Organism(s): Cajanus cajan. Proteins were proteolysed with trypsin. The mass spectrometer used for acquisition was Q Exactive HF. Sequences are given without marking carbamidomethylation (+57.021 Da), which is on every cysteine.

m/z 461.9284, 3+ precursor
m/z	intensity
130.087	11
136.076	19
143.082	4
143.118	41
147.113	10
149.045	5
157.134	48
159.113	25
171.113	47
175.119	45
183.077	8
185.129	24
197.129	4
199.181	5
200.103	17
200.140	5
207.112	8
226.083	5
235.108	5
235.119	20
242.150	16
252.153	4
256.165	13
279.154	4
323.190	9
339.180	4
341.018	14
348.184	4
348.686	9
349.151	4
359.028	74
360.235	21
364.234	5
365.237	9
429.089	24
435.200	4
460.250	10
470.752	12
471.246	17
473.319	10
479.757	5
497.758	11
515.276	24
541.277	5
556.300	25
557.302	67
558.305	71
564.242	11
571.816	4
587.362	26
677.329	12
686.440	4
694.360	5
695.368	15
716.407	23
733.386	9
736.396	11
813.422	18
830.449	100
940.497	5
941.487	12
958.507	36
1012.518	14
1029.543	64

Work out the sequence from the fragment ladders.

The precursor is at m/z 461.9284, its charge is 3+, and its neutral mass is 1382.763 Da.

y ions read from the C-terminal end; the starting point is water plus a proton (19.018):
y1 175.119: +156.101 = R
y3 360.235: +185.116 = a gap, perhaps G + K
y4 473.319: +113.084 = L/I
y5 587.362: +114.043 = N
y6 716.407: +129.045 = E
y7 830.449: +114.042 = N
y8 958.507: +128.058 = Q
y9 1029.543: +71.036 = A
From the last y ion to the whole peptide (MH+): 354.23 = residues left unassigned

The b ions, taken from the N-terminus, build up from a proton (1.007):
b2 171.113: +170.106 = a gap, perhaps A + V, or G + L/I
b3 242.150: +71.037 = A

Between the cleavages of b 242.150 and y 1029.543, by the precursor mass: 113.08 = L/I

Partial sequence: <170.106>ALAQNENL<185.116>R. I and L are not distinguished.

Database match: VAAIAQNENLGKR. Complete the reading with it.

- VA: calculated 170.106, observed 170.106
- GK: calculated 185.116, observed 185.116
The peptide's calculated mass is 1382.763 Da.

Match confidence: almost certain
Ions assigned: 830.449 = y7, 1029.543 = y9, 157.134 = AI-CO internal, 171.113 = b2, 175.119 = y1, 143.118 = a2, 958.507 = y8, 587.362 = y5, 515.276 = y9 2+, 185.129 = AI internal, 716.407 = y6, 360.235 = y3, 813.422 = y7-NH3, 200.103 = AQ internal, 471.246 = y8-NH3 2+, 242.150 = b3, 1012.518 = y9-NH3, 256.165 = AAI internal, 470.752 = y8-H2O 2+, 941.487 = y8-NH3, 473.319 = y4, 940.497 = y8-H2O, 479.757 = y8 2+, 571.816 = y10 2+, 143.082 = AA internal